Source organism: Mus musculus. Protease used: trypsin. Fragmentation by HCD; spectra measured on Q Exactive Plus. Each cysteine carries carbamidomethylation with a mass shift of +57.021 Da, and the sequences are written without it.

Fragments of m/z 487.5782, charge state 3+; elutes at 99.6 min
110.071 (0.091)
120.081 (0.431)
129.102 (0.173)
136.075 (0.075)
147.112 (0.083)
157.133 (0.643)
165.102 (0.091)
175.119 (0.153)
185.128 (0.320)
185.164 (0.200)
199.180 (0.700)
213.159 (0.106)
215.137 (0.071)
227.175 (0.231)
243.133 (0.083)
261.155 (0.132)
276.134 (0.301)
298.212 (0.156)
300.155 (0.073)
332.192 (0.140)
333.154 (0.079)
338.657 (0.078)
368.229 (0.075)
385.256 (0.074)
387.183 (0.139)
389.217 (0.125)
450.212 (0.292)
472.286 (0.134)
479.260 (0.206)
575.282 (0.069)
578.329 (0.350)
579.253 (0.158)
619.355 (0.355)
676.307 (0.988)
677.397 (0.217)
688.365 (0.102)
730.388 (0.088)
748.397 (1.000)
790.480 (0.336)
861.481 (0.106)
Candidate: FQILEGPPESMGR
Probability: 99%
PTMs: none | Formula: C64H101N17O20S | Theoretical neutral mass: 1459.7129 Da | Matched intensity: 31% | Bond coverage: 7 of 12 | Source protein: Rab GDP dissociation inhibitor alpha (Gdi1, P50396) | Organism: Mus musculus | Precursor neutral mass: 1459.713 Da | Residues whose order the peaks leave open: F1-Q2, L4-G6, S10-G12
Annotation:
110.071 (0.091) (unassigned)
120.081 (0.431) (immonium F)
129.102 (0.173) (unassigned)
136.075 (0.075) (unassigned)
147.112 (0.083) (unassigned)
157.133 (0.643) (unassigned)
165.102 (0.091) (unassigned)
175.119 (0.153) (y1)
185.128 (0.320) (unassigned)
185.164 (0.200) (unassigned)
199.180 (0.700) (unassigned)
213.159 (0.106) (unassigned)
215.137 (0.071) (unassigned)
227.175 (0.231) (unassigned)
243.133 (0.083) (unassigned)
261.155 (0.132) (unassigned)
276.134 (0.301) (b2)
298.212 (0.156) (unassigned)
300.155 (0.073) (int. LEG)
332.192 (0.140) (unassigned)
333.154 (0.079) (unassigned)
338.657 (0.078) (y6²⁺)
368.229 (0.075) (unassigned)
385.256 (0.074) (unassigned)
387.183 (0.139) (y7²⁺)
389.217 (0.125) (b3)
450.212 (0.292) (y4)
472.286 (0.134) (unassigned)
479.260 (0.206) (unassigned)
575.282 (0.069) (unassigned)
578.329 (0.350) (unassigned)
579.253 (0.158) (y5)
619.355 (0.355) (unassigned)
676.307 (0.988) (y6)
677.397 (0.217) (unassigned)
688.365 (0.102) (b6)
730.388 (0.088) (unassigned)
748.397 (1.000) (unassigned)
790.480 (0.336) (unassigned)
861.481 (0.106) (unassigned)
Further peaks fit a co-eluting peptide: AILVVFANK/2 at m/z 487.81, with y1 147.112, b2 185.128, y2 261.155, b3 298.212, y3 332.192, y4 479.260, y5 578.329, y6 677.397, y7 790.480